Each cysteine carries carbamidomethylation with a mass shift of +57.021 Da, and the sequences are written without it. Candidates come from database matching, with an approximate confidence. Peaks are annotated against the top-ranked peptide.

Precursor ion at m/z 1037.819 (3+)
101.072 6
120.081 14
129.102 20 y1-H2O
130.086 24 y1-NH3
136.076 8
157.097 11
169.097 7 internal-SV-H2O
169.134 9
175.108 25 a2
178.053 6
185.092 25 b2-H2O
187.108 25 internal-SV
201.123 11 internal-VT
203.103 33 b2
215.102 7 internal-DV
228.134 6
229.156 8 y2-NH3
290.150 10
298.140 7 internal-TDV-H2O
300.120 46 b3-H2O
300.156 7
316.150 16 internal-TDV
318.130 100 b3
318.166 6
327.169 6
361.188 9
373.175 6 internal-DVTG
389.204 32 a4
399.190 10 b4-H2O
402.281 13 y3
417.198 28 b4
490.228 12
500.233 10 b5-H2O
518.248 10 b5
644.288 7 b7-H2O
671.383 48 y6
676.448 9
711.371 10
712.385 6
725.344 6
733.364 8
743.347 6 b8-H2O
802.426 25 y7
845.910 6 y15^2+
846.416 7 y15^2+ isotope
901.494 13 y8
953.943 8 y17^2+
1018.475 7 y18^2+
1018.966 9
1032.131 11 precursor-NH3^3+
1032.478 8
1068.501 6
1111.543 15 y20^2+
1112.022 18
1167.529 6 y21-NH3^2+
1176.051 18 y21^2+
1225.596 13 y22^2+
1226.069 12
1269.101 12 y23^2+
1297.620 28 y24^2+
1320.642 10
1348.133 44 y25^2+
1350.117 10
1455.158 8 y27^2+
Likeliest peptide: TTDVTGSVESVETDKGEETNMVMPGDRVK
Certainty: high, 99%
Intensity explained: 77%
Backbone bonds with an ion: 15 of 28
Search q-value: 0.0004
Neutral mass: 3110.435 Da
Stretches of unproven order: S10-V11, T13-D14, K15-M21, P24-D26, R27-K29

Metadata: Source organism: Marchantia polymorpha. The proteins were cleaved with trypsin. Spectra from Q Exactive, fragmentation method HCD.